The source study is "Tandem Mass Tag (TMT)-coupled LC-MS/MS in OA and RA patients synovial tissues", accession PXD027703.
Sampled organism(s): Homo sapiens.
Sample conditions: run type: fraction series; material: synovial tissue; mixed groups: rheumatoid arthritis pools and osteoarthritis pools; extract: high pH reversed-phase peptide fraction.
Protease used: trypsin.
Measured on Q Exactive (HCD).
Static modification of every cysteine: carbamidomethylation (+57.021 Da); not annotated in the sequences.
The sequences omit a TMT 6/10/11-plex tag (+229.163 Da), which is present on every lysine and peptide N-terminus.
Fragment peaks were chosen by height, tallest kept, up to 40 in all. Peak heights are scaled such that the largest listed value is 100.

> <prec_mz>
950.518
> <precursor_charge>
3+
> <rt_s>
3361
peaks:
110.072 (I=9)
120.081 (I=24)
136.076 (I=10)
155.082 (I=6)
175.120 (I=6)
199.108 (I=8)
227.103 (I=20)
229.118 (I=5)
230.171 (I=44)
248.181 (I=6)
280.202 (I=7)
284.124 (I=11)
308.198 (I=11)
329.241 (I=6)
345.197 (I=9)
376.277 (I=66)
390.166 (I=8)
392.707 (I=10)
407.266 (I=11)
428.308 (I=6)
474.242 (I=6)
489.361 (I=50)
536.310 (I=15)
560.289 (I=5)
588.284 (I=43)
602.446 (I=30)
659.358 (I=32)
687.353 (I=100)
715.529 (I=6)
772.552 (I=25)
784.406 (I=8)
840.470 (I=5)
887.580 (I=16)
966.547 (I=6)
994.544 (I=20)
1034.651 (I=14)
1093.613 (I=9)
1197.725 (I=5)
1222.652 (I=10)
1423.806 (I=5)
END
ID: DENVPPIVEFGPEYFDGLIIK
Probability correct: 0.99
Cleavages seen: 16 of 20
Stretches of unproven order: P6-I7, F10-G11, P12-Y14
Ion assignments: 687.353 (b4); 376.277 (y1); 489.361 (y2); 230.171 (cleaved tag); 588.284 (b3); 659.358 (a4); 602.446 (y3); 772.552 (y5); 120.081 (imm(F)); 227.103 (int PE); 994.544 (b7); 887.580 (y6); 536.310 (int PPIVE); 1034.651 (y7); 284.124 (int GPE); 407.266 (int VPPI); 308.198 (int PPI); 1222.652 (b9); 136.076 (imm(Y)); 345.197 (b1); 1093.613 (b8); 784.406 (b5); 390.166 (int PEY); 199.108 (int PE-CO); 155.082 (int GP); 474.242 (b2); 966.547 (a7); 715.529 (y4); 560.289 (a3); 1423.806 (y10); 229.118 (int VE)